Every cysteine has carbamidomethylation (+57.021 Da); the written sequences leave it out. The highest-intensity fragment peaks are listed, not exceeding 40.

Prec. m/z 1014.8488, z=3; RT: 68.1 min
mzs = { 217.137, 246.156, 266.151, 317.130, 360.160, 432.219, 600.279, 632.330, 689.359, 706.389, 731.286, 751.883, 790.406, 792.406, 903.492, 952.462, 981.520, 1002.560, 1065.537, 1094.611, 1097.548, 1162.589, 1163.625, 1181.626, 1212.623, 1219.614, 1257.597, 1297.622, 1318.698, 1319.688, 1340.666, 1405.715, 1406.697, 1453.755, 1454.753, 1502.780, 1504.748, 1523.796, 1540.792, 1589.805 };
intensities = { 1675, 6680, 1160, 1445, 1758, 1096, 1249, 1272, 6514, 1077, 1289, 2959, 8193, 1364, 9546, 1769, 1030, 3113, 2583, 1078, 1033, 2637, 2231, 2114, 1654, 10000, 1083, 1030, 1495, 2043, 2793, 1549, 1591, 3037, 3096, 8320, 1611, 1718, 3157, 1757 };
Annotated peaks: 246.156: y2 | 432.219: y4 | 632.330: y6 | 689.359: y7 | 790.406: y8 | 903.492: y9 | 1002.560: y10 | 1162.589: y11 | 1219.614: y12 | 1318.698: y13 | 1405.715: y14 | 1502.780: y15 | 751.883: y15^2 | 1589.805: y16 | 360.160: b3 | 952.462: b9 | 1065.537: b10 | 1212.623: b11 | 1340.666: b12 | 1453.755: b13 | 1540.792: b14 | 217.137: a2 | 317.130: int(VGC) | 600.279: int(PSVGCV) | 1454.753: b13 iso1
Peptide matches:
- LMDPASVTHIFQLSPSVGCVITGSIADAR	99%
PTMs: only the fixed ones
Precursor mass error: -2.3 ppm
Cleavages seen: 18 of 28
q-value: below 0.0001
Source protein: Proteasome alpha-type subunits domain-containing protein (FUG_LOCUS35036, A0A2H3FFK4)
Residues: 57-85
Order not fixed by the main ion series: L1-D3, P4-H9, S24-I25, A26-D27, A28-R29

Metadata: Organism(s): Fusarium graminearum. Conditions of this sample: extract: stress granule-enriched fraction. The peptides come from proteins digested with trypsin. What were the spectra measured on? Q Exactive.